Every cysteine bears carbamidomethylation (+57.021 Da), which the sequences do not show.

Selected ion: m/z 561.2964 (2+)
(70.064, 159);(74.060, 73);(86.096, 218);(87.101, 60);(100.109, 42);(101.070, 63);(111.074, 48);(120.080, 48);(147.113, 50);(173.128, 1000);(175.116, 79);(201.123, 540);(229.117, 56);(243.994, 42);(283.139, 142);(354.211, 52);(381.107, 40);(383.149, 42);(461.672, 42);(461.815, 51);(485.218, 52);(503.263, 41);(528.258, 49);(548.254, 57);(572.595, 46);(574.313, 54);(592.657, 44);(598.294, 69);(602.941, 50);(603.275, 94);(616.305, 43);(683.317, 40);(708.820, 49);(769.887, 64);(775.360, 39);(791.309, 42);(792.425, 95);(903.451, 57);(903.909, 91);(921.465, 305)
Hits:
* TVEAFNLAEK (90%)
Calculated mass: 1120.5764 Da; Mass error: +1.6 ppm; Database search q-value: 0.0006; Source protein: 2-oxoglutarate synthase subunit KorA (korA, I3R2X3); Protein's organism: Haloferax mediterranei; Stretches of unproven order: T1-V2, A4-F5, N6-E9
Annotation: 74.060 = a1 | 86.096 = L/I immonium | 120.080 = F immonium | 147.113 = y1 | 173.128 = a2 | 201.123 = b2 | 229.117 = int VE | 574.313 = y5 | 792.425 = y7 | 903.451 = y8-H2O | 921.465 = y8

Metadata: Origin (species): Haloferax mediterranei ATCC 33500. The sample: strain: R-4 (ATCC 33500); material: membrane fraction (detergent micelles); genotype: wild type; treatment: anaerobic with 50 mM nitrate (denitrifying); time: 6 days anaerobic incubation; medium: 20% salt water with 0.5% yeast extract; extract: Triton X-100 solubilised membrane proteins; method: reversed-phase peptide LC, positive ESI QTOF, Auto MS/MS. Enzyme used for proteolysis: trypsin. Frag. method: CID.